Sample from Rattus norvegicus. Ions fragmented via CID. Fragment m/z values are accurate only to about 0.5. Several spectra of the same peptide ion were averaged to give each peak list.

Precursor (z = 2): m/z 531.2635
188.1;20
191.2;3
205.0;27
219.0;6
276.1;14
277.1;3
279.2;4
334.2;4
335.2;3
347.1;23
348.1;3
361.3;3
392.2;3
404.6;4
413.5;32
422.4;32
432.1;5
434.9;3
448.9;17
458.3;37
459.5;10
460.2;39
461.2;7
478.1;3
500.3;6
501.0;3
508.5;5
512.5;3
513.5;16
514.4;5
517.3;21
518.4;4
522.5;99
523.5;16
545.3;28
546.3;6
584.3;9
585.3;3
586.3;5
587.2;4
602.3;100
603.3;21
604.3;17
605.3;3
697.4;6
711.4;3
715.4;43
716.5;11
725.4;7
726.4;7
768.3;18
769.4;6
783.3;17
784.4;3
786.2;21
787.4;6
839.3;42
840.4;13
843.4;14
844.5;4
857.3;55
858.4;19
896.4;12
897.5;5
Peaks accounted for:
545.3 → y4
602.3 → y5
715.4 → y6
857.3 → y8
205.0 → b2
276.1 → b3
347.1 → b4
460.2 → b5
517.3 → b6
584.3 → y5-H2O
697.4 → y6-H2O
896.4 → y9-H2O
448.9 → y9-H2O^2+
586.3 → a7
522.5 → parent-H2O^2+
461.2 → b5 isotope
518.4 → b6 isotope
546.3 → y4 isotope
603.3 → y5 isotope
716.5 → y6 isotope
858.4 → y8 isotope
Best hit: M[Oxidation]GAALGPWSR (confidence 0.99)
Mods: oxidation on M1
Formula: C46H72N14O13S
Intensity explained: 57%
Bond coverage: 5 of 9
Order not fixed by the main ion series: M1-G2, P7-R10